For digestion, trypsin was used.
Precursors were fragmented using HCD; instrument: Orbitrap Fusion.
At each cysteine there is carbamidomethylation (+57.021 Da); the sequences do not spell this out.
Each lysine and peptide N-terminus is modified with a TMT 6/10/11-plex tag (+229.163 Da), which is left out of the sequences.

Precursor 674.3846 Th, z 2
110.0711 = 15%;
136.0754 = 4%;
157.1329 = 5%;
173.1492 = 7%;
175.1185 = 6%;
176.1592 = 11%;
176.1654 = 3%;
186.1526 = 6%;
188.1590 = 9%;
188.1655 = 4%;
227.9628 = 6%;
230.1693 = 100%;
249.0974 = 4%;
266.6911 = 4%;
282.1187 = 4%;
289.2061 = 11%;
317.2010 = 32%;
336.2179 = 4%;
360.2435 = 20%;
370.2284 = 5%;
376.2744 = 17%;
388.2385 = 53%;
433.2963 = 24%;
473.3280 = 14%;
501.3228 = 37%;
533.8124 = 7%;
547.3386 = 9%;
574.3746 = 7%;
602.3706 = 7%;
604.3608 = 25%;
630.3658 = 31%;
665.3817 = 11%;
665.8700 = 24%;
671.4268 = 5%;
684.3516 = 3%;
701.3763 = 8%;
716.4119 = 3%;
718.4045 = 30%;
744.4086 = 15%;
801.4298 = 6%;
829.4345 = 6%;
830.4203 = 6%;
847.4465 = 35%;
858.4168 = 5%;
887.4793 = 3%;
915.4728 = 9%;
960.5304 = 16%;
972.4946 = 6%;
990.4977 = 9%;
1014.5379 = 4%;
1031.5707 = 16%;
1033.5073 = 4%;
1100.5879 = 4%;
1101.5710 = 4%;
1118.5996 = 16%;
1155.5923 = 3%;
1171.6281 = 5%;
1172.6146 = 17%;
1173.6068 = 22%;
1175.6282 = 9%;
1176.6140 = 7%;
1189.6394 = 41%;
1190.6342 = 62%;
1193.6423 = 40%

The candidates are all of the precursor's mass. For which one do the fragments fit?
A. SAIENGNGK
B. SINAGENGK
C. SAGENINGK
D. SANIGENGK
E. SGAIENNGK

Answer: A
Series b and y, matched ions: 16 for A, 8 for B, 10 for C, 10 for D and 8 for E.

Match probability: 0.99
Fragment annotation:
376.27 → y(1)
433.30 → y(2)
547.34 → y(3)
604.36 → y(4)
718.40 → y(5)
847.45 → y(6)
960.53 → y(7)
1031.57 → y(8)
317.20 → b(1)
388.24 → b(2)
501.32 → b(3)
630.37 → b(4)
744.41 → b(5)
801.43 → b(6)
915.47 → b(7)
972.49 → b(8)
701.38 → y(5)-NH3
829.43 → y(6)-H2O
830.42 → y(6)-NH3
1014.54 → y(8)-NH3
370.23 → b(2)-H2O
289.21 → a(1)
360.24 → a(2)
473.33 → a(3)
602.37 → a(4)
716.41 → a(5)
887.48 → a(7)
665.38 → prec-H2O²⁺
665.87 → prec-NH3²⁺
230.17 → tag ion